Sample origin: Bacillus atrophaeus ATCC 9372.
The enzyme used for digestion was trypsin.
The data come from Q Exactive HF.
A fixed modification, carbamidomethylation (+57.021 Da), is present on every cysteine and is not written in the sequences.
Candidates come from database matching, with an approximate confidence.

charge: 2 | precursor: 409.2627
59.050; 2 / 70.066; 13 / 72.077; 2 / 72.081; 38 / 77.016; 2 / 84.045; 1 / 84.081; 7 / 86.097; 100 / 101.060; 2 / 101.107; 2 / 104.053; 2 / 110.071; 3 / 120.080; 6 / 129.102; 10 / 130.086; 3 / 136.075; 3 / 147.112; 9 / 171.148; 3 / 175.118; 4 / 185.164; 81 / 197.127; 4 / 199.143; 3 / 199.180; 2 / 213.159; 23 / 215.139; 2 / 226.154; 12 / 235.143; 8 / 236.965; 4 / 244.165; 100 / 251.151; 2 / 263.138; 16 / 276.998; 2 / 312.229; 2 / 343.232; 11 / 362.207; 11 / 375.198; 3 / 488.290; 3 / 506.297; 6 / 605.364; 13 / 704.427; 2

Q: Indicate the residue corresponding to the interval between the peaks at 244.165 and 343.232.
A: The spacing comes out at 99.067. That corresponds to valine (V), residue mass 99.068.

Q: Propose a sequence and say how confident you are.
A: LVVYVPK
How sure: 99%

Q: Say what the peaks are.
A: 147.11 -> y1 +K; 244.17 -> y2 +P; 343.23 -> y3 +V; 506.30 -> y4 +Y; 605.36 -> y5 +V; 704.43 -> y6 +V; 213.16 -> b2 +LV; 312.23 -> b3 +V; 129.10 -> y1-H2O; 130.09 -> y1-NH3; 226.15 -> y2-H2O; 185.16 -> a2; 171.15 -> VV-CO internal; 197.13 -> VP internal; 199.14 -> VV internal; 235.14 -> VY-CO internal; 263.14 -> VY internal; 362.21 -> VVY internal; 70.07 -> P immonium; 72.08 -> V immonium; 84.08 -> K-NH3 immonium; 86.10 -> L/I immonium; 101.11 -> K immonium; 136.08 -> Y immonium

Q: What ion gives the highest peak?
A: The peak at m/z 86.097 belongs to L/I immonium, i.e. the immonium ion of leucine or isoleucine.

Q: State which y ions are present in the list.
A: y1, y2, y3, y4, y5 and y6.

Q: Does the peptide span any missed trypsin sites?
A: The peptide contains none.